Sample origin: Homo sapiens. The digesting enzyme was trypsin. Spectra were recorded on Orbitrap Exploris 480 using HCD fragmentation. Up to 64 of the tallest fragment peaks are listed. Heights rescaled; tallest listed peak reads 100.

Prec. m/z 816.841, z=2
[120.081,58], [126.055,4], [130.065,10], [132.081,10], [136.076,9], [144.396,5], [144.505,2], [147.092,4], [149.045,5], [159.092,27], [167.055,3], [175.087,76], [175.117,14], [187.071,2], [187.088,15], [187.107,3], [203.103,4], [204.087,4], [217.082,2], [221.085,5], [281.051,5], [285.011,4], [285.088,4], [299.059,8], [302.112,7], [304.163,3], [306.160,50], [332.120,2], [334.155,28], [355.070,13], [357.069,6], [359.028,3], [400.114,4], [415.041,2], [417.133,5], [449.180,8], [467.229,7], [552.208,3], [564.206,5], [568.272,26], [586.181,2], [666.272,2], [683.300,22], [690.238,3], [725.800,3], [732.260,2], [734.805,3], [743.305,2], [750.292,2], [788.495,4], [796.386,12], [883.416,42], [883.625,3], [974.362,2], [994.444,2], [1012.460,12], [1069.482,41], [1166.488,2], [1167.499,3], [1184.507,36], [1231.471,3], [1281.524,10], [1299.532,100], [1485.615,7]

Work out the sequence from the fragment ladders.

For the precursor at m/z 816.841 in charge state 2+, the neutral mass is 1631.667 Da.

Reading the y ions from the C-terminus, with water plus a proton (19.018) as the start:
y1 175.117: +156.099 = R
y2 304.163: +129.046 = E
y3 467.229: +163.066 = Y
y4 568.272: +101.043 = T
y5 683.300: +115.028 = D
y6 796.386: +113.086 = L/I
y7 883.416: +87.030 = S
y8 1012.460: +129.044 = E
y9 1069.482: +57.022 = G
y10 1184.507: +115.025 = D
y11 1299.532: +115.025 = D
y12 1485.615: +186.083 = W
Final y -> MH+: 147.06 = F

With a proton (1.007) as the starting point, the b ladder from the N-terminus reads:
b2 334.155: +333.148 = a gap that fits F + W (order open)
b3 449.180: +115.025 = D
b4 564.206: +115.026 = D

The matching peptide is FWDDGESIDTYER; 1631.674 Da is its calculated mass. The mass differences alone cannot distinguish L from I.

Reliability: very high, 99%
Ion assignments: 120.081 = imm(F), 136.076 = imm(Y), 159.092 = imm(W), 175.117 = y(1), 187.071 = internal GE, 217.082 = internal ES, 302.112 = internal WD, 304.163 = y(2), 306.160 = a(2), 334.155 = b(2), 449.180 = b(3), 467.229 = y(3), 564.206 = b(4), 568.272 = y(4), 666.272 = y(5)-NH3, 683.300 = y(5), 732.260 = b(6)-H2O, 734.805 = y(12)-NH3++, 743.305 = y(12)++, 796.386 = y(6), 883.416 = y(7), 994.444 = y(8)-H2O, 1012.460 = y(8), 1069.482 = y(9), 1166.488 = y(10)-H2O, 1167.499 = y(10)-H2O isotope, 1184.507 = y(10), 1281.524 = y(11)-H2O, 1299.532 = y(11), 1485.615 = y(12)